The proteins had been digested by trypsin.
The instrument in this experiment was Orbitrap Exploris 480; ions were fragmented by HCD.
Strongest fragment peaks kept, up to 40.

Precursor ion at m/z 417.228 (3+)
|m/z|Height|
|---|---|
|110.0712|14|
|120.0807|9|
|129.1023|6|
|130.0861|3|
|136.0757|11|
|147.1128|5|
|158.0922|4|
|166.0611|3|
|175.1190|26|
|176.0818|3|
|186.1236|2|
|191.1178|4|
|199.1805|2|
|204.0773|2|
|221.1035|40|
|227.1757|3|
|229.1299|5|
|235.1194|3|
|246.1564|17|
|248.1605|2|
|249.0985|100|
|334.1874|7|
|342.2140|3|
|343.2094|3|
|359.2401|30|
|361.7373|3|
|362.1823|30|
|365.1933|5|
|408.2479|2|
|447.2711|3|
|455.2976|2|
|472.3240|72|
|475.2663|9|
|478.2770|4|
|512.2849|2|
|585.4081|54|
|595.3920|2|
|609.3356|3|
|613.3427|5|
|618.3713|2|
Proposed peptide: HGGILYPHVEK - probable, 90%
Mods: none | Share of listed intensity explained: 10% | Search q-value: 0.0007 | Neutral mass: 1248.662 Da | Order not fixed by the main ion series: H1-I4, H8-E10
Interpreted peaks:
| m/z | ion |
|---|---|
| 110.0712 | imm(H) |
| 136.0757 | imm(Y) |
| 129.1023 | y1-H2O+ |
| 365.1933 | b4+ |
| 147.1128 | y1+ |
| 478.2770 | b5+ |
| 130.0861 | y1-NH3+ |
| 609.3356 | y5+ |
| 512.2849 | y4+ |